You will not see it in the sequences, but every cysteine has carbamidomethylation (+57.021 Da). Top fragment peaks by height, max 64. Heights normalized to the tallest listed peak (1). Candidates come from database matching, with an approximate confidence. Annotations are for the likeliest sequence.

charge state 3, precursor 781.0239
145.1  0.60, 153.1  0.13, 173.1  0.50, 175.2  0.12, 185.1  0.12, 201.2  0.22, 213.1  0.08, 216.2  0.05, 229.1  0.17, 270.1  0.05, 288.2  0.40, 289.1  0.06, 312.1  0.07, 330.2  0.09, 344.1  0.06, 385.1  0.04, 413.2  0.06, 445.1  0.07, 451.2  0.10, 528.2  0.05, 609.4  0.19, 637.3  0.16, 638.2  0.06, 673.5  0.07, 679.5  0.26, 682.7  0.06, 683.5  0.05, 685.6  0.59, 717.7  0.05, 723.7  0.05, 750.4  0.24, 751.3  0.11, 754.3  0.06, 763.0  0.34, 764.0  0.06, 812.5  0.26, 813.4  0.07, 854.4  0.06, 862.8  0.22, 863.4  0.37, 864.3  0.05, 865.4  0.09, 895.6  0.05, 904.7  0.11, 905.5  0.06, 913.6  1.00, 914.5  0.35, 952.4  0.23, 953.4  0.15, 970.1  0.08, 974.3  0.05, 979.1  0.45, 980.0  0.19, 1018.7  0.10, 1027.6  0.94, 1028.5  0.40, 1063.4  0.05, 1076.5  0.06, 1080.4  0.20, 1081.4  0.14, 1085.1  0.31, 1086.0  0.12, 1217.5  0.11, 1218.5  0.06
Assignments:
913.6: y15(2+)
1027.6: y17(2+) or b18(2+)
145.1: a2
685.6: y17(3+)
173.1: b2
979.1: y16(2+)
288.2: y2
763.0: y12(2+)
1085.1: y18(2+)
812.5: y13(2+)
750.4: y6
952.4: y8
862.8: y14(2+)
1080.4: y9
609.4: y10(2+)
637.3: y5
953.4: y8+i
1081.4: y9+i
175.2: y1
1217.5: y10
751.3: y6+i
451.2: y3
1018.7: y17-H2O(2+) or b18-H2O(2+)
865.4: y7
970.1: y16-H2O(2+)
638.2: y5+i
1218.5: y10+i
682.7: y11(2+)
1063.4: y9-NH3
385.1: b4
Rank 1: TADPMTTVCFHQSDIGEYIR [high]
PTMs: only the fixed ones
Calculated mass: 2340.0515 Da
Cleavages seen: 17 of 19
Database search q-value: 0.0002
Protein: 60S ribosome subunit biogenesis protein NIP7 homolog (anon-WO0118547.410, Q9VC28)
Residues: 155-174
Taxon: Drosophila melanogaster
Neutral mass: 2340.050 Da
Order taken from the database: T1-A2, G16-E17

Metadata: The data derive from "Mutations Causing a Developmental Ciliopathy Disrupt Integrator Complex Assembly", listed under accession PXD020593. Organisms in this study: Drosophila melanogaster and Homo sapiens. Peptides were generated by digestion with trypsin. The mass spectrometer was Orbitrap Fusion. Low-resolution MS/MS; allow 0.5 m/z on fragment masses.